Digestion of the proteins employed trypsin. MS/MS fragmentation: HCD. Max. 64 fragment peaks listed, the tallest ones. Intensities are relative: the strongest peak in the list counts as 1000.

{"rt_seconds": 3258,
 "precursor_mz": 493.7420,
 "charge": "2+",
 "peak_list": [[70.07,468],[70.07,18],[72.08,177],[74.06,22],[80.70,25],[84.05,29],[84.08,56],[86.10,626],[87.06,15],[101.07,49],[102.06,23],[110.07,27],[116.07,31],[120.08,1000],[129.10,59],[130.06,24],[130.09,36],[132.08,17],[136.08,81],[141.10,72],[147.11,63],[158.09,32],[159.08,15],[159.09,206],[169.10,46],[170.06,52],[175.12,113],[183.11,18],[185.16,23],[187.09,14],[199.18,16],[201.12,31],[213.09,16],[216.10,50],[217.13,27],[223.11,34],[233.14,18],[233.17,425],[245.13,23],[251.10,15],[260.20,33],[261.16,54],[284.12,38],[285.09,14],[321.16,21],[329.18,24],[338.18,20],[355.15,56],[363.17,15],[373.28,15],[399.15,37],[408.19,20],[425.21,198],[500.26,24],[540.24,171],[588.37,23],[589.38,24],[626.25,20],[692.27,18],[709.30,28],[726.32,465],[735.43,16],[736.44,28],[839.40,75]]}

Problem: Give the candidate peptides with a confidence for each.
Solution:
* FLWDSYR 0.99

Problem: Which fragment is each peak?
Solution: 86.10 (immonium L/I), 120.08 (immonium F), 136.08 (immonium Y), 158.09 (y1-NH3), 159.09 (immonium W), 175.12 (y1), 223.11 (int SY-CO), 233.17 (a2), 251.10 (int SY), 261.16 (b2), 321.16 (y2-NH3), 338.18 (y2), 355.15 (y5-NH3(2+)), 408.19 (y3-NH3), 425.21 (y3), 540.24 (y4), 709.30 (y5-NH3), 726.32 (y5), 839.40 (y6)